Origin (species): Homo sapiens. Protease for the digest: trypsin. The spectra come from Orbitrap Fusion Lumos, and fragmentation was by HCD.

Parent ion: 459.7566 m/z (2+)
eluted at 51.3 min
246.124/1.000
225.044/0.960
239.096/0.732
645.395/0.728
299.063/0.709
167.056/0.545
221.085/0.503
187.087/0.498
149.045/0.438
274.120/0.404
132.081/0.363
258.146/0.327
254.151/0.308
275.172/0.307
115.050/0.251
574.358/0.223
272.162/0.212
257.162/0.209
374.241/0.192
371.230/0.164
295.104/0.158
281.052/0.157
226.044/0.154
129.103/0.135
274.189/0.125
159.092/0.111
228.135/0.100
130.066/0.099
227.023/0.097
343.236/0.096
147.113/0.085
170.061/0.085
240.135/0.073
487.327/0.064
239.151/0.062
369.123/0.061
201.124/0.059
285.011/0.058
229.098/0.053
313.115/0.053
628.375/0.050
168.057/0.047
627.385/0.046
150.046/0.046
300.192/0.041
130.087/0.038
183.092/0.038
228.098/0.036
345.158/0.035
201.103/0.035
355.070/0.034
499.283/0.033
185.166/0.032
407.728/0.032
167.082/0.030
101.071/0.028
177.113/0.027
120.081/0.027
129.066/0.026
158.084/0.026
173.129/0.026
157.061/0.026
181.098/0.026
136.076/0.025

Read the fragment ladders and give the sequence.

A neutral mass of 917.499 Da follows from the precursor at m/z 459.7566 with charge 2+.

Reading from the C-terminal end, the y series starts at water plus a proton (19.018):
y1 147.113: +128.095 = K
y2 275.172: +128.059 = Q
y3 374.241: +99.069 = V
y4 487.327: +113.086 = L/I
y5 574.358: +87.031 = S
y6 645.395: +71.037 = A
Last y ion to whole peptide (MH+): 273.11 = a mass that would fit C(+57.02) + L/I, or S + W

b series (read from the N-terminus; start 1.007, a proton):
b2 274.120: +273.113 = a mass that would fit C(+57.02) + L/I, or S + W
b3 345.158: +71.038 = A

Partial sequence: [273.113 Da]ASLVQK. L is written for L/I.

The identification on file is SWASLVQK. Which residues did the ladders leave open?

SW accounts for the 273.113 gap (calc. 273.111).
Peptide mass: 917.497 Da (calculated).

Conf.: firm
Interpreted peaks: 147.11 = y1 | 275.17 = y2 | 374.24 = y3 | 487.33 = y4 | 574.36 = y5 | 645.40 = y6 | 274.12 = b2 | 345.16 = b3 | 129.10 = y1-H2O | 130.09 = y1-NH3 | 257.16 = y2-H2O | 258.15 = y2-NH3 | 627.39 = y6-H2O | 628.38 = y6-NH3 | 407.73 = y7-NH3++ | 246.12 = a2 | 254.15 = int(ASL-H2O) | 272.16 = int(ASL) | 300.19 = int(SLV) | 371.23 = int(ASLV) | 101.07 = imm. Q | 159.09 = imm. W